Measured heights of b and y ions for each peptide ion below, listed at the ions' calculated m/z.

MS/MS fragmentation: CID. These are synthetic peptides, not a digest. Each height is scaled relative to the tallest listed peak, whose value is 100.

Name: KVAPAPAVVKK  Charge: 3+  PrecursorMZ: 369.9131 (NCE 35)
138.108 <1> "y2++"
147.113 <6> "y1+"
150.108 <1> "b3++"
187.642 <1> "y3++"
198.634 <2> "b4++"
228.171 <6> "b2+"
234.152 <1> "b5++"
237.176 <8> "y4++"
272.694 <1> "y5++"
275.208 <3> "y2+"
282.679 <16> "b6++"
299.208 <5> "b3+"
318.197 <3> "b7++"
321.221 <100> "y6++"
356.739 <2> "y7++"
367.732 <1> "b8++"
374.276 <12> "y3+"
396.261 <8> "b4+"
405.266 <37> "y8++"
417.266 <1> "b9++"
440.784 <43> "y9++"
467.298 <44> "b5+"
473.345 <30> "y4+"
481.313 <4> "b10++"
490.319 <27> "y10++"
544.382 <22> "y5+"
564.350 <1> "b6+"
635.388 <7> "b7+"
641.434 <16> "y6+"
712.472 <1> "y7+"
734.456 <1> "b8+"
809.524 <2> "y8+"
833.524 <2> "b9+"
880.561 <1> "y9+"

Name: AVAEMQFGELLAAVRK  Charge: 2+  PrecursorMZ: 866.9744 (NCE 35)
303.214 <11> "y2+"
371.193 <11> "b4+"
402.282 <11> "y3+"
450.287 <1> "y8++"
473.319 <31> "y4+"
502.233 <8> "b5+"
544.357 <44> "y5+"
552.332 <1> "y10++"
616.362 <7> "y11++"
630.292 <11> "b6+"
657.441 <32> "y6+"
681.882 <41> "y12++"
746.403 <31> "y13++"
770.525 <37> "y7+"
777.360 <17> "b7+"
781.922 <100> "y14++"
831.456 <10> "y15++"
834.381 <23> "b8+"
899.567 <16> "y8+"
956.589 <89> "y9+"
963.424 <15> "b9+"
1076.508 <26> "b10+"
1103.657 <87> "y10+"
1189.592 <14> "b11+"
1231.716 <48> "y11+"
1260.629 <11> "b12+"
1331.666 <6> "b13+"
1362.756 <21> "y12+"
1430.735 <3> "b14+"
1491.799 <4> "y13+"
1562.836 <6> "y14+"
1586.836 <3> "b15+"

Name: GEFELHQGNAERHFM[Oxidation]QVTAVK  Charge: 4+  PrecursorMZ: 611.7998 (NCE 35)
187.071 <9> "b2+"
209.637 <1> "y4++"
246.181 <1> "y2+"
259.171 <1> "y5++"
317.218 <1> "y3+"
334.140 <6> "b3+"
357.166 <1> "b6++"
396.718 <1> "y7++"
411.557 <9> "y10+++"
418.266 <5> "y4+"
421.196 <1> "b7++"
449.706 <1> "b8++"
454.571 <2> "y11+++"
463.182 <4> "b4+"
470.252 <9> "y8++"
478.250 <3> "y12+++"
502.568 <2> "b13+++"
506.728 <1> "b9++"
516.265 <3> "y13+++"
517.334 <2> "y5+"
535.272 <4> "y14+++"
538.781 <2> "y9++"
542.246 <3> "b10++"
551.590 <2> "b14+++"
576.266 <6> "b5+"
577.958 <9> "y15+++"
600.602 <6> "b15+++"
616.832 <3> "y10++"
623.644 <31> "y16+++"
645.393 <3> "y6+"
661.339 <22> "y17+++"
676.311 <10> "b17+++"
681.353 <8> "y11++"
684.818 <1> "b12++"
704.353 <100> "y18+++"
709.994 <6> "b18+++"
713.325 <5> "b6+"
716.872 <12> "y12++"
766.696 <6> "b20+++"
773.893 <4> "y13++"
792.428 <1> "y7+"
796.390 <1> "y20+++"
802.404 <12> "y14++"
826.882 <2> "b14++"
841.384 <1> "b7+"
866.433 <14> "y15++"
898.405 <1> "b8+"
900.400 <1> "b15++"
934.963 <2> "y16++"
939.497 <1> "y8+"
964.429 <2> "b16++"
991.505 <2> "y17++"
1012.448 <1> "b9+"
1013.963 <2> "b17++"
1056.026 <1> "y18++"
1076.556 <1> "y9+"
1083.485 <1> "b10+"
1100.005 <6> "b19++"
1212.528 <1> "b11+"

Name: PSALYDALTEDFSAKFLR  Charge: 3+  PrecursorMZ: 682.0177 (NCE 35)
218.139 <1> "y3++"
256.129 <6> "b3+"
282.187 <1> "y4++"
288.203 <1> "y2+"
317.705 <1> "y5++"
361.221 <1> "y6++"
369.213 <7> "b4+"
434.756 <16> "y7++"
435.271 <16> "y3+"
492.269 <3> "y8++"
532.277 <5> "b5+"
556.790 <4> "y9++"
563.366 <3> "y4+"
607.314 <12> "y10++"
634.404 <4> "y5+"
647.304 <6> "b6+"
663.856 <10> "y11++"
699.375 <21> "y12++"
718.341 <3> "b7+"
721.436 <6> "y6+"
805.391 <1> "b15++"
831.425 <2> "b8+"
838.420 <100> "y14++"
868.504 <5> "y7+"
878.925 <1> "b16++"
894.962 <42> "y15++"
930.481 <77> "y16++"
932.472 <2> "b9+"
935.467 <1> "b17++"
973.997 <61> "y17++"
983.531 <5> "y8+"
1061.515 <1> "b10+"
1112.573 <3> "y9+"
1176.542 <3> "b11+"
1213.621 <4> "y10+"
1323.610 <1> "b12+"
1326.705 <1> "y11+"
1397.742 <1> "y12+"
1410.642 <1> "b13+"
1481.679 <1> "b14+"
1512.769 <1> "y13+"
1675.833 <1> "y14+"

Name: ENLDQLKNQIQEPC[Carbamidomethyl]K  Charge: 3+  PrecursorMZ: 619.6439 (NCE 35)
202.602 <1> "y3++"
244.093 <5> "b2+"
267.123 <1> "y4++"
307.143 <1> "y2+"
331.152 <7> "y5++"
357.177 <4> "b3+"
387.694 <7> "y6++"
404.196 <18> "y3+"
421.224 <1> "b7++"
451.724 <5> "y7++"
472.204 <4> "b4+"
478.246 <12> "b8++"
508.745 <14> "y8++"
533.239 <72> "y4+"
542.275 <8> "b9++"
572.793 <41> "y9++"
598.817 <21> "b10++"
600.262 <4> "b5+"
629.335 <15> "y10++"
661.297 <100> "y5+"
693.364 <14> "y11++"
713.346 <5> "b6+"
727.368 <26> "b12++"
750.877 <38> "y12++"
774.381 <23> "y6+"
807.419 <16> "y13++"
841.441 <4> "b7+"
855.909 <5> "b14++"
864.441 <3> "y14++"
902.440 <2> "y7+"
955.484 <2> "b8+"
1016.483 <2> "y8+"
1083.543 <1> "b9+"
1144.578 <1> "y9+"
1196.627 <1> "b10+"
1257.662 <1> "y10+"
1453.728 <1> "b12+"

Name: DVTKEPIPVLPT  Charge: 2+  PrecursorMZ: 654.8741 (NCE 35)
215.103 <2> "b2+"
217.118 <45> "y2+"
316.150 <3> "b3+"
330.202 <15> "y3+"
429.271 <1> "y4+"
440.742 <1> "b8++"
444.245 <3> "b4+"
490.277 <4> "b9++"
497.303 <1> "y9++"
526.324 <69> "y5+"
546.819 <15> "b10++"
547.826 <14> "y10++"
573.288 <6> "b5+"
595.345 <7> "b11++"
597.361 <1> "y11++"
639.408 <1> "y6+"
670.341 <1> "b6+"
736.460 <7> "y7+"
783.425 <71> "b7+"
865.503 <8> "y8+"
880.477 <1> "b8+"
979.546 <22> "b9+"
993.598 <4> "y9+"
1092.630 <100> "b10+"
1094.646 <9> "y10+"
1189.683 <1> "b11+"

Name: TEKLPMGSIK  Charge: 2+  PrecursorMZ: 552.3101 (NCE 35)
231.098 <5> "b2+"
260.197 <1> "y2+"
268.149 <1> "y5++"
285.168 <1> "b5++"
316.675 <1> "y6++"
347.229 <1> "y3+"
359.193 <8> "b3+"
373.217 <1> "y7++"
379.199 <1> "b7++"
404.250 <2> "y4+"
437.265 <40> "y8++"
472.277 <41> "b4+"
479.257 <1> "b9++"
501.786 <4> "y9++"
535.291 <4> "y5+"
569.329 <1> "b5+"
632.344 <100> "y6+"
700.370 <1> "b6+"
745.428 <45> "y7+"
757.391 <1> "b7+"
844.423 <2> "b8+"
873.523 <24> "y8+"
957.507 <5> "b9+"
1002.565 <1> "y9+"

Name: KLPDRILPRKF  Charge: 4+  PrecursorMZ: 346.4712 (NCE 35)
121.597 <1> "b2++"
147.594 <1> "y2++"
150.766 <1> "y3+++"
166.086 <3> "y1+"
183.117 <1> "y4+++"
220.811 <1> "y5+++"
241.822 <1> "b6+++"
242.186 <1> "b2+"
274.171 <1> "y4++"
279.517 <1> "b7+++"
294.181 <1> "y2+"
305.687 <2> "b5++"
310.540 <21> "y7+++"
311.868 <1> "b8+++"
330.713 <4> "y5++"
339.239 <1> "b3+"
348.882 <1> "y8+++"
362.229 <1> "b6++"
363.901 <2> "b9+++"
381.233 <100> "y9+++"
387.255 <1> "y6++"
418.771 <46> "b7++"
418.928 <46> "y10+++"
450.282 <2> "y3+"
454.266 <1> "b4+"
465.306 <2> "y7++"
467.298 <1> "b8++"
522.819 <2> "y8++"
545.348 <2> "b9++"
547.335 <4> "y4+"
571.346 <9> "y9++"
660.419 <1> "y5+"
773.503 <1> "y6+"